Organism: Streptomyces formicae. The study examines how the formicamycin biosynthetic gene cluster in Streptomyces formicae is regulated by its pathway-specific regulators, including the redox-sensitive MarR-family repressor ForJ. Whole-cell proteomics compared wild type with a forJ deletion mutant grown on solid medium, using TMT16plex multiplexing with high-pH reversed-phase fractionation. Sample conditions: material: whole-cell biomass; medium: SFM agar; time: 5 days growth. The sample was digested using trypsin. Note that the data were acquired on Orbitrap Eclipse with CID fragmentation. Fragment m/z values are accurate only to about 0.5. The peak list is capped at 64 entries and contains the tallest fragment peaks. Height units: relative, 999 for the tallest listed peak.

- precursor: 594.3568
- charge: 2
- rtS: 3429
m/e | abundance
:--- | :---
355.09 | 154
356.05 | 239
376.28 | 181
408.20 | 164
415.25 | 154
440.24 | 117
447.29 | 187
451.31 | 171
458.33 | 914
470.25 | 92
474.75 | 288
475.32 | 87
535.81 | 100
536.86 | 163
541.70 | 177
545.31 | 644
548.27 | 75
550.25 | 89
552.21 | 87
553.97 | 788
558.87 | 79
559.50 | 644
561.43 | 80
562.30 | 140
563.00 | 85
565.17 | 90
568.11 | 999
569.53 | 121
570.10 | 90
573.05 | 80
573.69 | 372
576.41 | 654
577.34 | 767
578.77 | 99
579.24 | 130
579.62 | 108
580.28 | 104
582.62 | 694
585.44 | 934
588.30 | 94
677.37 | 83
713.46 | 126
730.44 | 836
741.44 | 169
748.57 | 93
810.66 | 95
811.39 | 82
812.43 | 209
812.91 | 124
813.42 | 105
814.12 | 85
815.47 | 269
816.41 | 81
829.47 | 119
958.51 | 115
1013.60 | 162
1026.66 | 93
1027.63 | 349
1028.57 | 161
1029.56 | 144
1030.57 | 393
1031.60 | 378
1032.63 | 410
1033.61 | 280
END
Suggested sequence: [TMTpro]-AAPADVLAR
Match confidence: almost certain
Also possible: nothing close
Chemical formula: C46[13C]7H91N13[15N]2O15
Theoretical neutral mass: 1186.6995 Da
Backbone bonds with an ion: 5 of 8
Source protein: Winged helix DNA-binding domain-containing protein (KY5_3523c, A0A291QA11)
Location: 22-30
Species: Streptomyces formicae
Order not fixed by the main ion series: P3-D5, L7-A8
Interpreted peaks: 376.28 b1 | 447.29 b2 | 458.33 y4 | 585.44 p-H2O(2+) | 730.44 b5 | 741.44 y7 | 811.39 b6-H2O | 812.43 y8 | 829.47 b6 | 1013.60 b8